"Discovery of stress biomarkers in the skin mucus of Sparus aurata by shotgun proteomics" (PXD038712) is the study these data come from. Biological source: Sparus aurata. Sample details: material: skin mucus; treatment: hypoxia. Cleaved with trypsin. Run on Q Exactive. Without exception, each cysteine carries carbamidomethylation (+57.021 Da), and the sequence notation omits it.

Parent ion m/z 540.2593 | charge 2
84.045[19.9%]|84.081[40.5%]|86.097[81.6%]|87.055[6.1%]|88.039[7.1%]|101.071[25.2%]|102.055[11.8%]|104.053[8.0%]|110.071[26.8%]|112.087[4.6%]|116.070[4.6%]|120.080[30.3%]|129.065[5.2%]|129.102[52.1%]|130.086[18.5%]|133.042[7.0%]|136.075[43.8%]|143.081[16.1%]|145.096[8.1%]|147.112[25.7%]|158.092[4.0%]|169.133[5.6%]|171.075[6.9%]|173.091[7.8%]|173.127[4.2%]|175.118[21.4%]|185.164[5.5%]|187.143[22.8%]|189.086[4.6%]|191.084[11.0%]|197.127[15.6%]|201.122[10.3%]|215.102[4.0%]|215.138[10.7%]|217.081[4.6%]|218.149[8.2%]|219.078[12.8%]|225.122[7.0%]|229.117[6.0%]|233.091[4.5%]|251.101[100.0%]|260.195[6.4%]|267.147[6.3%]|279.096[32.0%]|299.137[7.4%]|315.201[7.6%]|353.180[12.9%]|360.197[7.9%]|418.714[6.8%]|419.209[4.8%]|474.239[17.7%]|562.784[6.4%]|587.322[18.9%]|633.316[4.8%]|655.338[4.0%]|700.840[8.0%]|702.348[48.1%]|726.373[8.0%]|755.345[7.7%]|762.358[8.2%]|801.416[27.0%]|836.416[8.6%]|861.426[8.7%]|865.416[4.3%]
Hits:
1. DYVDINGQR: 99%
Modified residues: none
Molecular formula: C45H70N14O17
Calculated mass: 1078.5043 Da
Bonds covered: 6 of 8
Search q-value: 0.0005
Organism: Sparus aurata
Precursor neutral mass: 1078.504 Da
Residues the ladder does not order: D1-Y2, G7-Q8
What each peak is:
84.045[19.9%] (imm(Q-17))|84.081[40.5%] (?)|86.097[81.6%] (imm(L/I))|87.055[6.1%] (imm(N))|88.039[7.1%] (a1)|101.071[25.2%] (imm(Q))|102.055[11.8%] (?)|104.053[8.0%] (?)|110.071[26.8%] (?)|112.087[4.6%] (imm(R-17))|116.070[4.6%] (?)|120.080[30.3%] (?)|129.065[5.2%] (?)|129.102[52.1%] (?)|130.086[18.5%] (?)|133.042[7.0%] (?)|136.075[43.8%] (imm(Y))|143.081[16.1%] (?)|145.096[8.1%] (?)|147.112[25.7%] (?)|158.092[4.0%] (y1-17)|169.133[5.6%] (?)|171.075[6.9%] (?)|173.091[7.8%] (?)|173.127[4.2%] (?)|175.118[21.4%] (y1)|185.164[5.5%] (?)|187.143[22.8%] (?)|189.086[4.6%] (?)|191.084[11.0%] (?)|197.127[15.6%] (?)|201.122[10.3%] (internal-DI-28)|215.102[4.0%] (internal-VD)|215.138[10.7%] (?)|217.081[4.6%] (?)|218.149[8.2%] (?)|219.078[12.8%] (?)|225.122[7.0%] (?)|229.117[6.0%] (internal-DI)|233.091[4.5%] (?)|251.101[100.0%] (a2)|260.195[6.4%] (?)|267.147[6.3%] (?)|279.096[32.0%] (b2)|299.137[7.4%] (?)|315.201[7.6%] (?)|353.180[12.9%] (?)|360.197[7.9%] (y3)|418.714[6.8%] (?)|419.209[4.8%] (?)|474.239[17.7%] (y4)|562.784[6.4%] (?)|587.322[18.9%] (y5)|633.316[4.8%] (?)|655.338[4.0%] (?)|700.840[8.0%] (?)|702.348[48.1%] (y6)|726.373[8.0%] (?)|755.345[7.7%] (?)|762.358[8.2%] (?)|801.416[27.0%] (y7)|836.416[8.6%] (?)|861.426[8.7%] (?)|865.416[4.3%] (?)